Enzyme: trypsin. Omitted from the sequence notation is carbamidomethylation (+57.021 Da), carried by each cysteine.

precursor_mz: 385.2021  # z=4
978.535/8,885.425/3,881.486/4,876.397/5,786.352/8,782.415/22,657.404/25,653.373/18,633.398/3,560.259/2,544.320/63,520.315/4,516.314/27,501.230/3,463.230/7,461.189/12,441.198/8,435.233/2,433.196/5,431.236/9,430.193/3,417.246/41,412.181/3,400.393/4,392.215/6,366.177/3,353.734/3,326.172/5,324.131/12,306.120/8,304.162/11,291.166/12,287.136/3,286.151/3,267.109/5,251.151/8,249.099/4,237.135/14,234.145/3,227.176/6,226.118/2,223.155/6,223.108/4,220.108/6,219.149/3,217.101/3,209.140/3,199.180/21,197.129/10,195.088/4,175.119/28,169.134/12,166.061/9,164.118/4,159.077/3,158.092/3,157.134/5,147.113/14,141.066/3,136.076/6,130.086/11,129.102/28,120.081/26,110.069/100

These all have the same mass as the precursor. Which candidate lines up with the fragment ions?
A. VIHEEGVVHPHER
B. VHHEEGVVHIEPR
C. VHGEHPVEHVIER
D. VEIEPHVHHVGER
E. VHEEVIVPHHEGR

The peptide is VHGEHPVEHVIER (C). b and y ions that find a matching peak: 2 for A, 2 for B, 11 for C, 2 for D and 3 for E.

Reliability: 0.99
Assignments: 175.119: y1; 304.162: y2; 417.246: y3; 516.314: y4; 653.373: y5; 782.415: y6; 881.486: y7; 978.535: y8; 326.172: y11^4; 237.135: b2; 560.259: b5; 885.425: b8; 158.092: y1-NH3; 286.151: y2-H2O; 287.136: y2-NH3; 209.140: a2; 169.134: int. PV-CO; 195.088: int. HG; 197.129: int. PV; 249.099: int. EH-H2O; 267.109: int. EH; 306.120: int. HGE-H2O; 324.131: int. HGE; 366.177: int. VEH; 461.189: int. HGEH; 463.230: int. EHPV; 110.069: imm(H)